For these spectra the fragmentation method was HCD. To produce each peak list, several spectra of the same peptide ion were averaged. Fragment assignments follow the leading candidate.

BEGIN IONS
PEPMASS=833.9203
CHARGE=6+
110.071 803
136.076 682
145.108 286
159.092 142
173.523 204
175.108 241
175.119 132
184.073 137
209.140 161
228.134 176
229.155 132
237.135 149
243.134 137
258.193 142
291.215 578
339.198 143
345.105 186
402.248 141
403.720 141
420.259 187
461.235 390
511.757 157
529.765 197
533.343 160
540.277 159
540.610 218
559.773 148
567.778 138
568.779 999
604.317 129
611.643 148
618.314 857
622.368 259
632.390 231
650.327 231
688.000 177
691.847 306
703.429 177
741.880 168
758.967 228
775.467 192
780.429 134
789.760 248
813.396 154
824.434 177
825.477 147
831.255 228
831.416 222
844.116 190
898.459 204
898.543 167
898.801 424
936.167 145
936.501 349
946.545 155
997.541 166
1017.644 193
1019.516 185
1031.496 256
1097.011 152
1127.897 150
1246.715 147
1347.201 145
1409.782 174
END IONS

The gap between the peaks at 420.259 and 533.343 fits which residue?
It works out to 113.084, which fits leucine or isoleucine (L/I) (residue mass 113.084).

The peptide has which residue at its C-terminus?
K, that is, lysine.

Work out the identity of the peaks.
y1 291.22, y2 420.26, y3 533.34, y5 775.47, y10^2 758.97, y16^3 789.76, y17^3 844.12, y18^2 1347.20, y19^3 936.17, b3^2 339.20, b4^2 403.72, b5^2 461.24, b6^2 511.76, b7^2 568.78, b8^2 618.31, b9^2 691.85, b11^3 540.28, b13^3 611.64, b15^2 1031.50, b15^3 688.00, b16^2 1097.01, y2-18 402.25, b7-18^2 559.77, int VH-28 209.14, int NL 228.13, int VH 237.14, int IE 243.13, int DND 345.11, Imm-H 110.07, Imm-Y 136.08, whole tag 145.11, b11^3+i 540.61, y19^3+i 936.50

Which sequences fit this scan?
(itraq4)-K(itraq4)MEEDTNVFVHVDNDMLYYC(cam)GMK(itraq4)DDIENLK(itraq4)ELIEK(itraq4), probability 0.99

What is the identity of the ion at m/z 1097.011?
What appears at m/z 1097.011 is b16^2, namely the first 16 residues (KMEEDTNVFVHVDNDM), charge 2+.

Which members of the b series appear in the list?
b3, b4, b5, b6, b7, b8, b9, b11, b13, b15 and b16.